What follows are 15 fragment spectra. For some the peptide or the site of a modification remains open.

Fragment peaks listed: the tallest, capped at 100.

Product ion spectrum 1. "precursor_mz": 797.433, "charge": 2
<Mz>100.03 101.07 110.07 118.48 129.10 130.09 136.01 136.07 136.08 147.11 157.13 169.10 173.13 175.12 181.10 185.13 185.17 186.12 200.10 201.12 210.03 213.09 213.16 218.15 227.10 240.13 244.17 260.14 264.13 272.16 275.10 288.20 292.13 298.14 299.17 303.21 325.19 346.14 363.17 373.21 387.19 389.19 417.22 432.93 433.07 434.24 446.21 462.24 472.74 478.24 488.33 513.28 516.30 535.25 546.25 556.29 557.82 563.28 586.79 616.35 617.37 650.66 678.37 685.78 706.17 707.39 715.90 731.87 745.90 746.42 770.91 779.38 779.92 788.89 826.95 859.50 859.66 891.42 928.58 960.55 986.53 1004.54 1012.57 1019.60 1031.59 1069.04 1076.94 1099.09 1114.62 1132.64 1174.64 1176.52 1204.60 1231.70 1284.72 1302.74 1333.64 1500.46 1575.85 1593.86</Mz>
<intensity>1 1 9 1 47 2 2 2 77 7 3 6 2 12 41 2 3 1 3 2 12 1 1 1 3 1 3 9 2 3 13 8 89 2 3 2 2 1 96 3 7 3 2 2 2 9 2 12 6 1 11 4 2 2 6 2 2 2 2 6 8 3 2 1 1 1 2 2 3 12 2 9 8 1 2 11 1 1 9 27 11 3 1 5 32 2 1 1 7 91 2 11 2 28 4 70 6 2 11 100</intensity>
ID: YQAVTATLEEK[Carbamidomethyl]RK, 75%; alternatively other, 25%
Fragment matches:
- 147.11: y1
- 303.21: y2
- 488.33: y3
- 617.37: y4
- 746.42: y5
- 859.50: y6
- 960.55: y7
- 1031.59: y8
- 516.30: y8++
- 1132.64: y9
- 1231.70: y10
- 616.35: y10++
- 1302.74: y11
- 715.90: y12++
- 292.13: b2
- 363.17: b3
- 462.24: b4
- 563.28: b5
- 129.10: y1-H2O
- 130.09: y1-NH3
- 1114.62: y9-H2O
- 557.82: y9-H2O++
- 1284.72: y11-H2O
- 707.39: y12-NH3++
- 275.10: b2-NH3
- 346.14: b3-NH3
- 264.13: a2
- 434.24: a4
- 1593.86: p
- 173.13: internal VT-CO
- 200.10: internal QA
- 201.12: internal VT
- 272.16: internal AVT
- 299.17: internal QAV
- 373.21: internal VTAT
- 101.07: imm. Q
- 136.08: imm. Y

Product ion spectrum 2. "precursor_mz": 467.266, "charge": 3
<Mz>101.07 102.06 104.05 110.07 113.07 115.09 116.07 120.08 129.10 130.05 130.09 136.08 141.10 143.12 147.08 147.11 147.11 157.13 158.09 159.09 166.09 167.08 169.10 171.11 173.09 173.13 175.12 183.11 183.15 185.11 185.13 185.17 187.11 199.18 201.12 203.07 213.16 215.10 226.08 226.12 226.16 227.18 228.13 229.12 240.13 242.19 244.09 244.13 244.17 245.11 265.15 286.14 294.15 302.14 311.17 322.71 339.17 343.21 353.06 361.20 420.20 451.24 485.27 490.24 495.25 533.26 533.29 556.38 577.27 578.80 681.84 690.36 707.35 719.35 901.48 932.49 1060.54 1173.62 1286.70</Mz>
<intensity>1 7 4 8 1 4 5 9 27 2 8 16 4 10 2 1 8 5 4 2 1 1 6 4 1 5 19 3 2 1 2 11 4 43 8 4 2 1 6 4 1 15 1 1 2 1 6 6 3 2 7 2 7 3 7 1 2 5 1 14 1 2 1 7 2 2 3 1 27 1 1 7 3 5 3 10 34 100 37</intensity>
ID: ILIANRGEIAC[Propionamide]R, 75%; alternatively other, 25%
Fragment matches:
- 175.12: y1
- 420.20: y3
- 533.29: y4
- 719.35: y6
- 495.25: y8++
- 1060.54: y9
- 1173.62: y10
- 1286.70: y11
- 227.18: b2
- 158.09: y1-NH3
- 578.80: y10-NH3++
- 199.18: a2
- 157.13: internal IA-CO
- 185.13: internal IA
- 102.06: imm. E

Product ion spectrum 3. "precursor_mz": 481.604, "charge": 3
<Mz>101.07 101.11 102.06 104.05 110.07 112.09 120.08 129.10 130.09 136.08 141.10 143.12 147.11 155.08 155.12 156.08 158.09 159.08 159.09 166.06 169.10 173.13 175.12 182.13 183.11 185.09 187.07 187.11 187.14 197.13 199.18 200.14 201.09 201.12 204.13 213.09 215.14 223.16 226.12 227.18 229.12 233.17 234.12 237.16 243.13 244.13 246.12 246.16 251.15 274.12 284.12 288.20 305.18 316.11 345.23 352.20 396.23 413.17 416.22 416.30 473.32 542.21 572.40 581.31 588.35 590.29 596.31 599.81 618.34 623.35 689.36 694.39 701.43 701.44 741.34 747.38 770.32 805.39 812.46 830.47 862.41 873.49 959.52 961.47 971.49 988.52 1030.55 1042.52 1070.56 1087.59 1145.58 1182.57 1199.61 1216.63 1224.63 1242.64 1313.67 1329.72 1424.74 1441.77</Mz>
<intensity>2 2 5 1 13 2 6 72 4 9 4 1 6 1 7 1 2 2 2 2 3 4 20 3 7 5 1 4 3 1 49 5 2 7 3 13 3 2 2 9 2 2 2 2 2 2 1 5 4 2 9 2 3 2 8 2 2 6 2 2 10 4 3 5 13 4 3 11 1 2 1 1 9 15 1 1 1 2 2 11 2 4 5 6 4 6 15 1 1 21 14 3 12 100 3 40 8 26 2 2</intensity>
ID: LIEVDD[Carbamidomethyl]ERKLR, 65%; alternatively LIEVD[Carbamidomethyl]DERKLR, 10%; alternatively other, 25%
Positional isomers that this scan does not fully resolve.
Fragment matches for the first candidate:
- 175.12: y1
- 288.20: y2
- 416.30: y3
- 572.40: y4
- 701.44: y5
- 873.49: y6
- 988.52: y7
- 1087.59: y8
- 1216.63: y9
- 1329.72: y10
- 227.18: b2
- 158.09: y1-NH3
- 200.14: y3-NH3++
- 971.49: y7-NH3
- 1070.56: y8-NH3
- 1199.61: y9-NH3
- 599.81: y9-H2O++
- 199.18: a2
- 201.12: internal EV-CO
- 215.14: internal IE-CO
- 229.12: internal EV
- 243.13: internal IE
- 101.11: imm. K
- 102.06: imm. E
- 112.09: imm. R-NH3

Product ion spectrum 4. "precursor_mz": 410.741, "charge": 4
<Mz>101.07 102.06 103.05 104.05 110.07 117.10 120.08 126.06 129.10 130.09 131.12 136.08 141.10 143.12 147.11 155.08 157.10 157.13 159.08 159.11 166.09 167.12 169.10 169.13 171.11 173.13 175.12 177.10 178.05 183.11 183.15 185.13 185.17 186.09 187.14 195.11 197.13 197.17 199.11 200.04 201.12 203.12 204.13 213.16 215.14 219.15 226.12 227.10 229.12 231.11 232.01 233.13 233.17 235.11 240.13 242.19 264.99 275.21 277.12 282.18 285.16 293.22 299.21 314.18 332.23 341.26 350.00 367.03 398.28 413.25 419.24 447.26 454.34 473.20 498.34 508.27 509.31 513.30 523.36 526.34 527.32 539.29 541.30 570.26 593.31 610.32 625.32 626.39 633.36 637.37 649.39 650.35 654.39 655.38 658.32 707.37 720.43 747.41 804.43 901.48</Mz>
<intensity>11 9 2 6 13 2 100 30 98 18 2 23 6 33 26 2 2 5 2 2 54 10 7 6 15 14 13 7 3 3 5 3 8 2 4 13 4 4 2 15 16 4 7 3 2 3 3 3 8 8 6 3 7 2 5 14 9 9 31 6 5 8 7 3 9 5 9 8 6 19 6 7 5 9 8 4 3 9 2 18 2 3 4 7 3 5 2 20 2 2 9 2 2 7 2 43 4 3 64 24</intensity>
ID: LKVLDGIPPPYDK[Carbamidomethyl]K, 40%; alternatively LKVLDGIPPPYD[Carbamidomethyl]KK, 35%; alternatively other, 25%
Positional isomers that this scan does not fully resolve.
Fragment matches for the first candidate:
- 147.11: y1
- 332.23: y2
- 447.26: y3
- 610.32: y4
- 707.37: y5
- 804.43: y6
- 901.48: y7
- 650.35: y11++
- 242.19: b2
- 341.26: b3
- 454.34: b4
- 626.39: b6
- 129.10: y1-H2O
- 130.09: y1-NH3
- 473.20: internal PPYD
- 570.26: internal PPPYD
- 658.32: internal PPYDK[Carbamidomethyl]
- 136.08: imm. Y

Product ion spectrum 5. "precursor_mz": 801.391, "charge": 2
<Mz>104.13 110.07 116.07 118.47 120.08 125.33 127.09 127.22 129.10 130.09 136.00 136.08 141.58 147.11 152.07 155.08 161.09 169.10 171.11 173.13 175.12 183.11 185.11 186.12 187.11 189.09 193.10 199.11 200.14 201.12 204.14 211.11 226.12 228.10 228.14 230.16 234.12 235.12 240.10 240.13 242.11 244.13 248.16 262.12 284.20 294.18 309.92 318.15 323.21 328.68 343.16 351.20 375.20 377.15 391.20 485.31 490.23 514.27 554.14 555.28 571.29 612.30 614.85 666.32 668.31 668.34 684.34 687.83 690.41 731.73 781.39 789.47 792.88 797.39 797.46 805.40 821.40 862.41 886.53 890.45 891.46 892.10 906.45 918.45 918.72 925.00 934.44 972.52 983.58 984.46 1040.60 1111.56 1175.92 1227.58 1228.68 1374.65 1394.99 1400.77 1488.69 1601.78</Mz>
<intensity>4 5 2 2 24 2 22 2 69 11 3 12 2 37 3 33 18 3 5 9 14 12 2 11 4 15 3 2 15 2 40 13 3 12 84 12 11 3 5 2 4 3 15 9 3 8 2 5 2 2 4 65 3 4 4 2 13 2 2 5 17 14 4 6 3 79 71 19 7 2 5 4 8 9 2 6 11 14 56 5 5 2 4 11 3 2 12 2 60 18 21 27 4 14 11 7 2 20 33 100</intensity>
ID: INFDKYHP[Oxidation]GYFGK, 75%; alternatively other, 25%
Fragment matches:
- 147.11: y1
- 204.14: y2
- 351.20: y3
- 514.27: y4
- 571.29: y5
- 684.34: y6
- 821.40: y7
- 984.46: y8
- 1227.58: y10
- 1374.65: y11
- 687.83: y11++
- 1488.69: y12
- 228.14: b2
- 375.20: b3
- 490.23: b4
- 781.39: b6
- 391.20: b6++
- 918.45: b7
- 129.10: y1-H2O
- 130.09: y1-NH3
- 186.12: y2-H2O
- 187.11: y2-NH3
- 211.11: b2-NH3
- 200.14: a2
- 890.45: a7
- 792.88: p-NH3++
- 1601.78: p
- 377.15: internal NFD
- 110.07: imm. H
- 120.08: imm. F
- 136.08: imm. Y
- 891.46: a7 isotope

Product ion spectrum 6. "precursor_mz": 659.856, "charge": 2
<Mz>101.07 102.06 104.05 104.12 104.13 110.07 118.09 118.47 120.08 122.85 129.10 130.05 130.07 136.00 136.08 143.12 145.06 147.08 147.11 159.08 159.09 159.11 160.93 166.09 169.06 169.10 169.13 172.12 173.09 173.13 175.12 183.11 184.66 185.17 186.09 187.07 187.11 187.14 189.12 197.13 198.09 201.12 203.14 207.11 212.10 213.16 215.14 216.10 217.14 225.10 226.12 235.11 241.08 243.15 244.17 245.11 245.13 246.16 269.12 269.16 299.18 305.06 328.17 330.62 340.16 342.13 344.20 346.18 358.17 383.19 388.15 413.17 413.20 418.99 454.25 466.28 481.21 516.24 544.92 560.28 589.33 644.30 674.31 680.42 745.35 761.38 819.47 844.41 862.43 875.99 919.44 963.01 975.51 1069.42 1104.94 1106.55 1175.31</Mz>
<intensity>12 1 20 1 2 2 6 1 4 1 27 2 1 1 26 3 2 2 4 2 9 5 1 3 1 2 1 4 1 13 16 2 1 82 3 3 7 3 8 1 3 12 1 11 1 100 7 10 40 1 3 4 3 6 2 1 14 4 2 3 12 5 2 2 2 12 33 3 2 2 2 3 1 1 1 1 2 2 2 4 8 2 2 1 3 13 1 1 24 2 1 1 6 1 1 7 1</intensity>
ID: VIMITGDNKGTAV, 99%
Molecular formula: C56H99N15O19S; Backbone bonds with an ion: 7 of 12; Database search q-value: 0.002; From protein: Sarcoplasmic/endoplasmic reticulum calcium ATPase 2 (Atp2a2, O55143); Organism: Mus musculus
Fragment matches:
- 118.09: y1
- 189.12: y2
- 589.33: y6
- 761.38: y8
- 862.43: y9
- 975.51: y10
- 1106.55: y11
- 213.16: b2
- 344.20: b3
- 185.17: a2
- 159.08: internal TG
- 173.09: internal TA
- 187.14: internal IT-CO
- 197.13: internal IT-H2O
- 215.14: internal IT
- 217.14: internal IM-CO
- 243.15: internal NK
- 245.13: internal IM
- 328.17: internal MIT-H2O
- 346.18: internal MIT
- 358.17: internal DNK
- 388.15: internal TGDN
- 104.05: imm. M

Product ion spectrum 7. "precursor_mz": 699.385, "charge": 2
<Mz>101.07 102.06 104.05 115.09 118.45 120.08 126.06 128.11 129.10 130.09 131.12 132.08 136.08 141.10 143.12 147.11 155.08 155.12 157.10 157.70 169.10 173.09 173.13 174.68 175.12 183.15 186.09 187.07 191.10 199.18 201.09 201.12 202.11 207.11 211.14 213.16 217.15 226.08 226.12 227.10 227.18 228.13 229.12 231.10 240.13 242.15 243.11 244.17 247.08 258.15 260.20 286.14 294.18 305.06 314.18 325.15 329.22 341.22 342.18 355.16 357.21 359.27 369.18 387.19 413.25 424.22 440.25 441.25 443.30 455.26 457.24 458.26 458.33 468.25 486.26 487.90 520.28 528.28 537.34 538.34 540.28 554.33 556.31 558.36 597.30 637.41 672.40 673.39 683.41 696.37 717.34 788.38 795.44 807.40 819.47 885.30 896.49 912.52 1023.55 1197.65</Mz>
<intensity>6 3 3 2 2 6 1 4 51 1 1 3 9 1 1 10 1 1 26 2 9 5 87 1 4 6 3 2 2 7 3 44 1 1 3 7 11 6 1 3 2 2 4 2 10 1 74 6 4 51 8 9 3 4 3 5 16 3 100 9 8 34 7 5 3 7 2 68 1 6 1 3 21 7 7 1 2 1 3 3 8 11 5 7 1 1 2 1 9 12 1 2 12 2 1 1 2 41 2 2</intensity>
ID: TVGVEPAADGKGVVV, 99%
Molecular formula: C61H104N16O21; Backbone bonds with an ion: 7 of 14; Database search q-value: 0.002; From protein: Large ribosomal subunit protein eL28 (Rpl28, P41105); Organism: Mus musculus
Fragment matches:
- 217.15: y2
- 558.36: y6
- 673.39: y7
- 912.52: y10
- 1197.65: y13
- 201.12: b2
- 258.15: b3
- 357.21: b4
- 486.26: b5
- 1023.55: y11-H2O
- 240.13: b3-H2O
- 468.25: b5-H2O
- 173.13: a2
- 329.22: a4
- 458.26: a5
- 286.14: internal GVE
- 355.16: internal PAAD
- 369.18: internal EPAA
- 540.28: internal PAADGK
- 102.06: imm. E

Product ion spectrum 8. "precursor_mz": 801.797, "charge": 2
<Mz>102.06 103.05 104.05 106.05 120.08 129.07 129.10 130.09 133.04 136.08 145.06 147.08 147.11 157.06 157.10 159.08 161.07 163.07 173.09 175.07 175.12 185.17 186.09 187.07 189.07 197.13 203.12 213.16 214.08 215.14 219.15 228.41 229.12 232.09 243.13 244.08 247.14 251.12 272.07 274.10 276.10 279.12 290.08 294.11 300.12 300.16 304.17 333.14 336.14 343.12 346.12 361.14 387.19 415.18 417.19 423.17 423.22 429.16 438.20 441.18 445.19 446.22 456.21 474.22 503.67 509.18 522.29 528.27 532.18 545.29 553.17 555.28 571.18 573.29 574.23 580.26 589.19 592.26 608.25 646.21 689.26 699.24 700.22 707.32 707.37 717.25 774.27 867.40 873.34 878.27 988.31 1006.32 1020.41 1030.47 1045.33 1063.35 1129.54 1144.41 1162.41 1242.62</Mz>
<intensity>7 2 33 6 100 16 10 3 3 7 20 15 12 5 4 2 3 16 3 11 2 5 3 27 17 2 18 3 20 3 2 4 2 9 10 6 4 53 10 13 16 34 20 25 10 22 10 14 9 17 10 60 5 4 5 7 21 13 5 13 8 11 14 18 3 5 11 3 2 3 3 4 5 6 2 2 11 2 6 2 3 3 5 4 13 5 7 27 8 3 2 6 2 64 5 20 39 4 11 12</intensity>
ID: EC[Carbamidomethyl]PSDEC[Carbamidomethyl]GAGVFMGS, 99%
Molecular formula: C63H95N17O26S3; Backbone bonds with an ion: 9 of 14; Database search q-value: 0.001; From protein: Ubiquitin-ribosomal protein eS31 fusion protein (Rps27a, P62983); Organism: Mus musculus
Fragment matches:
- 106.05: y1
- 163.07: y2
- 294.11: y3
- 441.18: y4
- 290.08: b2
- 589.19: b5
- 878.27: b7
- 1006.32: b9
- 1063.35: b10
- 1162.41: b11
- 145.06: y2-H2O
- 276.10: y3-H2O
- 423.17: y4-H2O
- 707.32: y8-H2O
- 272.07: b2-H2O
- 571.18: b5-H2O
- 700.22: b6-H2O
- 988.31: b9-H2O
- 1045.33: b10-H2O
- 1144.41: b11-H2O
- 102.06: a1
- 186.09: internal GAG
- 300.12: internal PSD
- 304.17: internal GVF
- 336.14: internal FMG
- 346.12: internal C[Carbamidomethyl]GAG
- 429.16: internal PSDE
- 646.21: internal PSDEC[Carbamidomethyl]G
- 104.05: imm. M
- 120.08: imm. F
- 133.04: imm. C(cam)

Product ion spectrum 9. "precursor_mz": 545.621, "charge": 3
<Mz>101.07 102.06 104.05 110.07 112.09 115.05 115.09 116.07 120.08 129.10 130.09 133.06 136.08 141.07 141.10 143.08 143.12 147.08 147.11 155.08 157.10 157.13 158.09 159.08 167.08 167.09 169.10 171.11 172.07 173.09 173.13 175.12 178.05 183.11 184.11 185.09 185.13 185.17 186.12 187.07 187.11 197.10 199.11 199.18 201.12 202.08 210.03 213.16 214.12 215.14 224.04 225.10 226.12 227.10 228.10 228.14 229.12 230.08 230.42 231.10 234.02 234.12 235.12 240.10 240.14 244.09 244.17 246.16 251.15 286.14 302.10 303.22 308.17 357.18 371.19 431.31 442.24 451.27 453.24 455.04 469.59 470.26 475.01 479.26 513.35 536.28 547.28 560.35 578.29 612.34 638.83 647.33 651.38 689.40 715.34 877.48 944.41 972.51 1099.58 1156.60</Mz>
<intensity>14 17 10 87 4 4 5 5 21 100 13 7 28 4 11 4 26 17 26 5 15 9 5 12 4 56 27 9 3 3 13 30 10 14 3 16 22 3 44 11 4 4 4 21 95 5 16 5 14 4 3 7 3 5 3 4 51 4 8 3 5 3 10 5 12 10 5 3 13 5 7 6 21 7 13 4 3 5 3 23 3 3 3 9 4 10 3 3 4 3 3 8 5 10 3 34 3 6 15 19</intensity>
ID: DLLHPSPE[Carbamidomethyl]EEKRK, 70%; alternatively other, 30%
Fragment matches:
- 147.11: y1
- 303.22: y2
- 431.31: y3
- 560.35: y4
- 689.40: y5
- 972.51: y7
- 1156.60: y9
- 647.33: y10++
- 469.59: y11+++
- 229.12: b2
- 479.26: b4
- 240.14: b4++
- 129.10: y1-H2O
- 130.09: y1-NH3
- 201.12: a2
- 451.27: a4
- 102.06: imm. E
- 110.07: imm. H
- 112.09: imm. R-NH3

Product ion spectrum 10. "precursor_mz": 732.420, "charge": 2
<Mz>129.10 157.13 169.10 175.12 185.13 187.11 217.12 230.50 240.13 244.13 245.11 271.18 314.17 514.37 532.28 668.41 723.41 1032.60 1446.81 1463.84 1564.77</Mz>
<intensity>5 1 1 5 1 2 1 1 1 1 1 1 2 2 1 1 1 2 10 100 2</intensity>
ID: RYQK[Carbamidomethyl]STELLIR, 15%; alternatively RYQKSTE[Carbamidomethyl]LLIR, 10%; alternatively [Carbamidomethyl]-RYQKSTELLIR, 10%; alternatively other, 65%
Positional isomers that this scan does not fully resolve.
Fragment matches for the first candidate:
- 175.12: y1
- 514.37: y4
- 532.28: b8++
- 271.18: y2-NH3
- 723.41: p-H2O++
- 1463.84: p

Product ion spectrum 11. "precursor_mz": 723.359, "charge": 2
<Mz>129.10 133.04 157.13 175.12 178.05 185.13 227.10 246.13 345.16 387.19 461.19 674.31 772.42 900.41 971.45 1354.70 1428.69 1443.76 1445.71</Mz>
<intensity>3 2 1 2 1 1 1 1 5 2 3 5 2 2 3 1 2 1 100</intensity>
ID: LAC[Carbamidomethyl]IASRPGQC[Carbamidomethyl]GR, 90%
Molecular formula: C57H100N22O18S2; Backbone bonds with an ion: 4 of 12; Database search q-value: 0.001; From protein: Small ribosomal subunit protein eS8 (Rps8, P62242); Organism: Mus musculus
Fragment matches:
- 175.12: y1
- 674.31: y6
- 185.13: b2
- 345.16: b3
- 772.42: b7
- 900.41: y8-NH3
- 971.45: y9-NH3
- 157.13: a2
- 1445.71: p
- 133.04: imm. C(cam)

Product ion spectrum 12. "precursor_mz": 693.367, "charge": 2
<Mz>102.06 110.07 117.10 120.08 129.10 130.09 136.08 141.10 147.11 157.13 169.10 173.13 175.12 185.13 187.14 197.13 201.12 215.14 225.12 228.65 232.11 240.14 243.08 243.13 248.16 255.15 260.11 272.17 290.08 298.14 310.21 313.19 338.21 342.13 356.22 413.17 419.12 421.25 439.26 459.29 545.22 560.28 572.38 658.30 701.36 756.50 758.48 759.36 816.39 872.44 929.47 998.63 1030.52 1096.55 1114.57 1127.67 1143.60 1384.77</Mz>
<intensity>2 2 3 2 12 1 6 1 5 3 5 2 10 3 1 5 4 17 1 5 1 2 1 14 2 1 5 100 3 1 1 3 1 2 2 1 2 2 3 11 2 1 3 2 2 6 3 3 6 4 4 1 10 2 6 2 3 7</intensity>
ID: ELLTLDEK[Carbamidomethyl]DPR, 25%; alternatively ELLTLDEKD[Carbamidomethyl]PR, 25%; alternatively ELLTLDE[Carbamidomethyl]KDPR, 25%; alternatively other, 25%
Positional isomers that this scan does not fully resolve.
Fragment matches for the first candidate:
- 175.12: y1
- 272.17: y2
- 701.36: y5
- 816.39: y6
- 929.47: y7
- 1030.52: y8
- 1143.60: y9
- 243.13: b2
- 356.22: b3
- 1114.57: b9
- 255.15: y2-NH3
- 225.12: b2-H2O
- 338.21: b3-H2O
- 439.26: b4-H2O
- 1096.55: b9-H2O
- 102.06: a1
- 215.14: a2
- 545.22: internal DEK[Carbamidomethyl]D

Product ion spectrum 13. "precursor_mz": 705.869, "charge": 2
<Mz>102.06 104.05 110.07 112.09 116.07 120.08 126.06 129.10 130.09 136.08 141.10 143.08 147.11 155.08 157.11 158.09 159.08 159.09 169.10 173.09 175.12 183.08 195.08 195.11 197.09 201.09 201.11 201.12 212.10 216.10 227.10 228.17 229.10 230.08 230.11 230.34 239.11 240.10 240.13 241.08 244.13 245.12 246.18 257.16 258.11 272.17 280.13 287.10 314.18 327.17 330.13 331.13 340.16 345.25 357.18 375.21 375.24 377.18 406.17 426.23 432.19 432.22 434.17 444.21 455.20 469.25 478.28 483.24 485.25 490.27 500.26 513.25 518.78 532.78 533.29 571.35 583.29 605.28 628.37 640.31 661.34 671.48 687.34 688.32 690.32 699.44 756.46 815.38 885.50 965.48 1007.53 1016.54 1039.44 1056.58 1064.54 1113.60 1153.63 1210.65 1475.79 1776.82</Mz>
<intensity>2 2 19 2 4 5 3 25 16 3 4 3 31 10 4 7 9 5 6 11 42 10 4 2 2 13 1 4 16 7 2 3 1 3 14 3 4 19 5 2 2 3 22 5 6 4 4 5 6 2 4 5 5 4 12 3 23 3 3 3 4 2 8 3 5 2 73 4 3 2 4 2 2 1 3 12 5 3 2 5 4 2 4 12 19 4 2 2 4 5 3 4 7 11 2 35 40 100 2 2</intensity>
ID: EAPPME[Carbamidomethyl]KPEVVK, 50%; alternatively EAPPMEK[Carbamidomethyl]PEVVK, 20%; alternatively other, 30%
Positional isomers that this scan does not fully resolve.
Fragment matches for the first candidate:
- 147.11: y1
- 246.18: y2
- 345.25: y3
- 571.35: y5
- 699.44: y6
- 885.50: y7
- 1016.54: y8
- 1113.60: y9
- 1210.65: y10
- 201.09: b2
- 129.10: y1-H2O
- 130.09: y1-NH3
- 228.17: y2-H2O
- 500.26: y8-NH3++
- 183.08: b2-H2O
- 280.13: b3-H2O
- 377.18: b4-H2O
- 102.06: a1
- 173.09: a2
- 640.31: internal PPME[Carbamidomethyl]K
- 104.05: imm. M

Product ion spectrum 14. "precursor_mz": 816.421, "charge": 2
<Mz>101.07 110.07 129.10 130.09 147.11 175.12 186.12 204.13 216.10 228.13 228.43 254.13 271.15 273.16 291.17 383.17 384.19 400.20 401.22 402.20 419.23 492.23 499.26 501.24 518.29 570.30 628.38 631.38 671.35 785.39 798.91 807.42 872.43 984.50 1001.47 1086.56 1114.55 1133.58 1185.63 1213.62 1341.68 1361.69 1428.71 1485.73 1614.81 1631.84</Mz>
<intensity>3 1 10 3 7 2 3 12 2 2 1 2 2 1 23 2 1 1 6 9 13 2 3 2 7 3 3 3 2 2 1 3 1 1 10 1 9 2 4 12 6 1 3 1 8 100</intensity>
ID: NREVATNSELVQSGK, 99%
Molecular formula: C66H114N22O26; Backbone bonds with an ion: 13 of 14; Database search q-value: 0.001
Fragment matches:
- 147.11: y1
- 204.13: y2
- 291.17: y3
- 419.23: y4
- 518.29: y5
- 631.38: y6
- 1133.58: y11
- 1361.69: y13
- 271.15: b2
- 400.20: b3
- 499.26: b4
- 570.30: b5
- 671.35: b6
- 785.39: b7
- 872.43: b8
- 1001.47: b9
- 501.24: b9++
- 1114.55: b10
- 1213.62: b11
- 1341.68: b12
- 1428.71: b13
- 1485.73: b14
- 129.10: y1-H2O
- 130.09: y1-NH3
- 186.12: y2-H2O
- 273.16: y3-H2O
- 401.22: y4-H2O
- 402.20: y4-NH3
- 254.13: b2-NH3
- 383.17: b3-NH3
- 492.23: b9-H2O++
- 1086.56: a10
- 1185.63: a11
- 807.42: p-H2O++
- 1631.84: p
- 216.10: internal TN
- 228.13: internal VQ
- 101.07: imm. Q

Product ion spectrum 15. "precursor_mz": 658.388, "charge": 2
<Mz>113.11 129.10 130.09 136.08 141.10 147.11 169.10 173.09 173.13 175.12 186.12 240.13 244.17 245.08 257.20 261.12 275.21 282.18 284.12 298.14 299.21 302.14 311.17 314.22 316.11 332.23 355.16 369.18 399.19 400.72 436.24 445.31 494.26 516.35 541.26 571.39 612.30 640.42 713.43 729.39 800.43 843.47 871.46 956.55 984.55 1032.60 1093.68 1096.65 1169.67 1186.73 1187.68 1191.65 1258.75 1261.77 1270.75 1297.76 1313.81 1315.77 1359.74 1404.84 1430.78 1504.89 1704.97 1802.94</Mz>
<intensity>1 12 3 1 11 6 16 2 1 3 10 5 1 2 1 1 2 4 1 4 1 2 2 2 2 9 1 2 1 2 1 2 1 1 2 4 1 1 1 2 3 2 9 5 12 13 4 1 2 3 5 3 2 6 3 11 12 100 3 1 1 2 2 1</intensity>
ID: ERSGVSLAALK[Carbamidomethyl]K, 90%
Molecular formula: C56H102N18O18; Backbone bonds with an ion: 6 of 11; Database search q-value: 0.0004
Fragment matches:
- 147.11: y1
- 332.23: y2
- 445.31: y3
- 516.35: y4
- 1186.73: y11
- 729.39: b7
- 800.43: b8
- 400.72: b8++
- 871.46: b9
- 436.24: b9++
- 984.55: b10
- 1169.67: b11
- 129.10: y1-H2O
- 130.09: y1-NH3
- 314.22: y2-H2O
- 843.47: a9
- 956.55: a10
- 1315.77: p

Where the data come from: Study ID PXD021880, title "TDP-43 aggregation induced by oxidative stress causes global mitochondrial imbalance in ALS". Sampled organism(s): Mus musculus. The digesting enzyme was trypsin. Recorded on Q Exactive HF. Fragment m/z values are singly charged equivalents where a charge could be assigned, and as recorded otherwise.